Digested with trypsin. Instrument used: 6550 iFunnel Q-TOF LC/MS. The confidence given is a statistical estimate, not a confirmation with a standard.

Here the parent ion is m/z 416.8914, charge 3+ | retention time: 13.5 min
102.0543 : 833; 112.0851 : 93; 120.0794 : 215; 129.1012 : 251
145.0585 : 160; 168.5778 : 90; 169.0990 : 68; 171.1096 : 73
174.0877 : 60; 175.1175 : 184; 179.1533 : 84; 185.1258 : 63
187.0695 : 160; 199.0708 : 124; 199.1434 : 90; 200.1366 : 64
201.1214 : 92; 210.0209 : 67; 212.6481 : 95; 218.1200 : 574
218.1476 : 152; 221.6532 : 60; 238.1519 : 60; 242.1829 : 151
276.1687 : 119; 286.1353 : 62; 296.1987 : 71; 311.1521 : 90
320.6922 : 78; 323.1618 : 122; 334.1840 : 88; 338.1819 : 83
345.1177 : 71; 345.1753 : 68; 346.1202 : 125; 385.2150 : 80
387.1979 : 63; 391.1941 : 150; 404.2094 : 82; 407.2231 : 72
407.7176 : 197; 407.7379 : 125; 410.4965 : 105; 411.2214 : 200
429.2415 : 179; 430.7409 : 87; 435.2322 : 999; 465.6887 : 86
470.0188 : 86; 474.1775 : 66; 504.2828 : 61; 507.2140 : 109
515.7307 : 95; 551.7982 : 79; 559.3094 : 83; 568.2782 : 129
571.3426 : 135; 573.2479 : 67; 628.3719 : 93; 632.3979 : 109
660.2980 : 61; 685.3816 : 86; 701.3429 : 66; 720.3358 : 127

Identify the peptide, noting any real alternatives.
#1 LKVTEGGEPYR - 99%

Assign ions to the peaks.
102.0543 -> immonium E, 112.0851 -> immonium R-NH3, 175.1175 -> y1, 212.6481 -> b4-H2O(2+), 218.1200 -> y3(2+), 221.6532 -> b4(2+), 242.1829 -> b2, 311.1521 -> y5(2+), 338.1819 -> y2, 407.7176 -> b8(2+), 435.2322 -> y3, 571.3426 -> b5, 628.3719 -> b6, 660.2980 -> y6-H2O, 685.3816 -> b7

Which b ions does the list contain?
b2, b4, b5, b6, b7 and b8.

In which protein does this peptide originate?
Neutral alpha-glucosidase AB (GANAB, Q14697), residues 268 to 278.

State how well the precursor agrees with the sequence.
The error is +1.1 ppm relative to the theoretical m/z of 416.8909.